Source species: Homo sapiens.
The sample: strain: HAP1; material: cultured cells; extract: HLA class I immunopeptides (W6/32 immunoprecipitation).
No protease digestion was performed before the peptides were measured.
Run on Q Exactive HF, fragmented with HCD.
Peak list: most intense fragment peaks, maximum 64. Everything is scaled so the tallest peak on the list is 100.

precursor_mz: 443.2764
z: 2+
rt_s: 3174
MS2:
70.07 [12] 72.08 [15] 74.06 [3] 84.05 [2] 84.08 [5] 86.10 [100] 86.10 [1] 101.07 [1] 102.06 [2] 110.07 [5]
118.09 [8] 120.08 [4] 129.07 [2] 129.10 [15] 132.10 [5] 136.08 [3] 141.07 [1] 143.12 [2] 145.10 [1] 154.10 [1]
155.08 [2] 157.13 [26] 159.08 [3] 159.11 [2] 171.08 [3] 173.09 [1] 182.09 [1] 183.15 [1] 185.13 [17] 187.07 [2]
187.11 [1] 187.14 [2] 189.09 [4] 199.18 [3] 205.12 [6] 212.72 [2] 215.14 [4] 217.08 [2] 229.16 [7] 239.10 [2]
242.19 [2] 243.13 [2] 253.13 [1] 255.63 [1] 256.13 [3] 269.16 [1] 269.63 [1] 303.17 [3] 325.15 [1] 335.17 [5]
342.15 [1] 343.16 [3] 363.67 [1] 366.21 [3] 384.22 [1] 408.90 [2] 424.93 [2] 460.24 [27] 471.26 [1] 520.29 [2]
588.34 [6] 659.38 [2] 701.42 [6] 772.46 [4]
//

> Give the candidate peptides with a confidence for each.
LAIKPGTSV
Assignment confidence: confident, 99%

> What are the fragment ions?
- imm. L/I, 86.10
- y5, 460.24
- a2, 157.13
- b2, 185.13
- imm. V, 72.08
- imm. P, 70.07
- y1, 118.09
- y7, 701.42
- y2, 205.12
- y6, 588.34
- imm. K-NH3, 84.08
- y8, 772.46
- int TS, 189.09
- imm. T, 74.06
- int PGT, 256.13
- int TS-H2O, 171.08
- int GT, 159.08
- int PGTS, 343.16
- int IK, 242.19
- int PG, 155.08
- int GT-H2O, 141.07
- int KPGT, 384.22
- y2-H2O, 187.11

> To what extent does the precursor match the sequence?
theoretical_mz=443.2738; error=+5.8 ppm.

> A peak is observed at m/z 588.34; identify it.
That's y6 at m/z 588.34, in other words the last 6 residues (KPGTSV), charge 1+.

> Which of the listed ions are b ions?
b2.

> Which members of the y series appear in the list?
y1, y2, y5, y6, y7 and y8.